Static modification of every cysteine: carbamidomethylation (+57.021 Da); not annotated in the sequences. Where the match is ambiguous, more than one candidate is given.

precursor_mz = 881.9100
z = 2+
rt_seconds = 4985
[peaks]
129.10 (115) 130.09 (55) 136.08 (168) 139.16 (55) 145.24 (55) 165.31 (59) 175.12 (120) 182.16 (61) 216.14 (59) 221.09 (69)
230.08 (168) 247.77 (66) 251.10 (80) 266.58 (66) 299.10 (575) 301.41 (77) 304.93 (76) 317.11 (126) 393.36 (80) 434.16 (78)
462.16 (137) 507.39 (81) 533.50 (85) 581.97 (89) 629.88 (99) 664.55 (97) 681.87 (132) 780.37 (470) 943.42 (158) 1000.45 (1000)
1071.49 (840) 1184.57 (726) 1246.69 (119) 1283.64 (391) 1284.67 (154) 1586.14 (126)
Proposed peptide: DNSYVIAGYYQANER
Assignment confidence: confident
Mods: none
Theoretical neutral mass: 1761.7958 Da
Mass error: +5.5 ppm
Cleavages seen: 9 of 14
Neutral mass: 1761.805 Da
Explained peaks: immonium Y at 136.08, y1 at 175.12, internal-GY at 221.09, b2 at 230.08, internal-SY at 251.10, b3-H2O at 299.10, b3 at 317.11, b4-H2O at 462.16, y6 at 780.37, y7 at 943.42, y8 at 1000.45, y9 at 1071.49, y10 at 1184.57, y11 at 1283.64

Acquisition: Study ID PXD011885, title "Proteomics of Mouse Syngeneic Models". The sample was obtained from Mus musculus. Proteins were digested with trypsin. Precursors were fragmented using HCD; instrument: Q Exactive.